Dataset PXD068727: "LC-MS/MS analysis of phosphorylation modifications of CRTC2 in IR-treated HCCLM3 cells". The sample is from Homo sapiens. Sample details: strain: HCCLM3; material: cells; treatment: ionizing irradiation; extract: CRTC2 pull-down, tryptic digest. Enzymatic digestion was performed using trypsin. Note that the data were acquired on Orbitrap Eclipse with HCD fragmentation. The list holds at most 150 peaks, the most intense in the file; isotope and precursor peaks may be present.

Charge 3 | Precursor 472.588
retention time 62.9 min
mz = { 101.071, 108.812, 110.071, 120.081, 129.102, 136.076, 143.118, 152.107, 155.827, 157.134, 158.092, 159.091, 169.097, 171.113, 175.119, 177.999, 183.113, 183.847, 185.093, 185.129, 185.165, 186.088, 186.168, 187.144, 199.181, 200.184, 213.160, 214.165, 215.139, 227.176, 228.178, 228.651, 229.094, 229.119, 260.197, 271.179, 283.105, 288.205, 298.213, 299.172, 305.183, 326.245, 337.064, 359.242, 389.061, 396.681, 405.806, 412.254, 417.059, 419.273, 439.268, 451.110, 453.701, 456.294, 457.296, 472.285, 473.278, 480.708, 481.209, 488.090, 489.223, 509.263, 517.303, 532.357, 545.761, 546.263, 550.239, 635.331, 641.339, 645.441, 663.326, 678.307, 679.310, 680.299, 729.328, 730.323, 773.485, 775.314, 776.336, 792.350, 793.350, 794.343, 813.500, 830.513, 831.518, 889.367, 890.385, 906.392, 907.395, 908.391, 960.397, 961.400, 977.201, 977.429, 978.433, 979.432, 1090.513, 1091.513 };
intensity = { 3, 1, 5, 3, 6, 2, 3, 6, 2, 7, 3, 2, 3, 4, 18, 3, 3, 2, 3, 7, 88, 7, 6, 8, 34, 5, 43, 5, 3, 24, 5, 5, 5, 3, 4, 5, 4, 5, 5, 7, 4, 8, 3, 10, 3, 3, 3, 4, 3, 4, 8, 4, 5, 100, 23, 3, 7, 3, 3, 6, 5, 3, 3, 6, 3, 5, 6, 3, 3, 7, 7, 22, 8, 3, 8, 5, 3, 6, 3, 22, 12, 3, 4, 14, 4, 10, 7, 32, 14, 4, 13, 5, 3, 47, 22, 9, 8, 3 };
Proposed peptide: LVILANNC(cys)PALR, 0.90
Molecular formula: C60H106N18O17S2
Matched intensity: 78%
Cleavages seen: 10 of 11
Source protein: Large ribosomal subunit protein eL30 (RPL30, P62888)
Position in protein: 45-56
Residues whose order the peaks leave open: L1-V2
Peak labels:
175.12 → y1
288.21 → y2
359.24 → y3
456.29 → y4
228.65 → y4²⁺
678.31 → y5
792.35 → y6
396.68 → y6²⁺
906.39 → y7
453.70 → y7²⁺
977.43 → y8
489.22 → y8²⁺
1090.51 → y9
545.76 → y9²⁺
213.16 → b2
326.25 → b3
158.09 → y1-NH3
271.18 → y2-NH3
439.27 → y4-NH3
889.37 → y7-NH3
960.40 → y8-NH3
480.71 → y8-NH3²⁺
185.17 → a2
157.13 → internal LA-CO
169.10 → internal PA
185.13 → internal LA
186.09 → internal AN
199.18 → internal IL-CO
227.18 → internal IL
229.09 → internal NN
298.21 → internal ILA
299.17 → internal LAN
337.06 → internal NC(cys)
412.25 → internal ILAN
451.11 → internal NNC(cys)
186.17 → a2 isotope
200.18 → internal IL-CO isotope
214.17 → b2 isotope
228.18 → internal IL isotope
457.30 → y4 isotope
481.21 → y8-NH3²⁺ isotope
546.26 → y9²⁺ isotope
679.31 → y5 isotope
793.35 → y6 isotope
907.40 → y7 isotope
908.39 → y7 2nd isotope
961.40 → y8-NH3 isotope
978.43 → y8 isotope
979.43 → y8 2nd isotope
1091.51 → y9 isotope